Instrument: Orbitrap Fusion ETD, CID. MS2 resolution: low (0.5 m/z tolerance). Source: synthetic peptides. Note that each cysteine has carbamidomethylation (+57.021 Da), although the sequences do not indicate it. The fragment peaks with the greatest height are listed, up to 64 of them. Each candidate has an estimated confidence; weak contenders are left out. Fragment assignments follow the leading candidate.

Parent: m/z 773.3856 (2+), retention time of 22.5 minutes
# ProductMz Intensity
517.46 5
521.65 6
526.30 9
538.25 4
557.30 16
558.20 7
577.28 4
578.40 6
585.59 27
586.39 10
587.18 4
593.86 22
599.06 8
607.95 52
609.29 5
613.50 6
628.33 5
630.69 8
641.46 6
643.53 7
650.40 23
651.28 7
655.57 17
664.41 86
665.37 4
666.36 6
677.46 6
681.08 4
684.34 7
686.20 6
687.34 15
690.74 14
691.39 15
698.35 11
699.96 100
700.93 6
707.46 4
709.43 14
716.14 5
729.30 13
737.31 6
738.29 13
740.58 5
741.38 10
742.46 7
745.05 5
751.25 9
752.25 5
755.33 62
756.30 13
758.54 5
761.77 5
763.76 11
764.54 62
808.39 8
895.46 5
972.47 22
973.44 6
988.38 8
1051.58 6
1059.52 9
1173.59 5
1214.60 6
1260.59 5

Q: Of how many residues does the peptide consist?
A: It contains 14 residues.

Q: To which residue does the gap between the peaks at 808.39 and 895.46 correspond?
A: It works out to 87.07, which fits serine (S) (residue mass 87.03).

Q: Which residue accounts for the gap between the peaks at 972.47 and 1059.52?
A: Observed 87.05, residue mass 87.03, matched to serine (S).

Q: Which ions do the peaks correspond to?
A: 738.29 y6, 972.47 y8, 1059.52 y9, 1173.59 y10, 1260.59 y11, 630.69 y11^2, 687.34 y12^2, 808.39 b8, 895.46 b9, 1051.58 b10, 526.30 b10^2, 1214.60 b11, 607.95 b11^2, 664.41 b12^2, 699.96 b13^2, 557.30 b6-NH3, 764.54 prec-H2O^2, 558.20 b6-NH3+i, 973.44 y8+i

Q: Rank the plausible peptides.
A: TALSNSPHSRYLAE
Match confidence: secure, 99%